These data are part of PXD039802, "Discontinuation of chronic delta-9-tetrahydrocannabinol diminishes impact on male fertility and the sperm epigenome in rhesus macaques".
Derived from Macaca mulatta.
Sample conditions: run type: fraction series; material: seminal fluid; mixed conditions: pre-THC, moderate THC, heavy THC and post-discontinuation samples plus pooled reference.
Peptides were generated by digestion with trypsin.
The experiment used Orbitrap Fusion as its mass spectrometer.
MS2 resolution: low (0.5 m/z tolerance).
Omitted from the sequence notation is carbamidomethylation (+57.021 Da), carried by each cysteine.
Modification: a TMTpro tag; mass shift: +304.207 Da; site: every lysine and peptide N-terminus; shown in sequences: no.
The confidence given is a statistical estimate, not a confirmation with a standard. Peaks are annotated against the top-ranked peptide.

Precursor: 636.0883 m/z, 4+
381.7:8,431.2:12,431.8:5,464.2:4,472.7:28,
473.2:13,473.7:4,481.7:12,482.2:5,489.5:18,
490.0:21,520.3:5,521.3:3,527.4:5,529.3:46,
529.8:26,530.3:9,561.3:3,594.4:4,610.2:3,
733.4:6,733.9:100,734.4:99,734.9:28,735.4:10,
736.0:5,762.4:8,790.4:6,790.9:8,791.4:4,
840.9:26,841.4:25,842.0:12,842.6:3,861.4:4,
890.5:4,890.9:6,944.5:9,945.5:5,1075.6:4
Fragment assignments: y10++ at 733.9, y10+++ at 490.0, y11++ +I at 790.9, y11+++ at 527.4, y12++ +T at 840.9, y13++ +V at 890.5, b2 +SQ at 520.3, b4 +NQ at 762.4, b4++ at 381.7, b5 +V at 861.4, b5++ at 431.2, b6++ +T at 481.7, b6-H2O at 944.5
Sequence: SQNQVTIPSQDQEHGHK (fairly confident)
Mods: only the fixed ones | Chemical formula: C95[13C]14H175N29[15N]4O36 | Calculated mass: 2540.3229 Da | Precursor error: +0.5 ppm | Bonds covered: 5 of 16 | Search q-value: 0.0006 | Precursor neutral mass: 2540.324 Da | Order taken from the database: S1-Q2, N3-Q4, P8-K17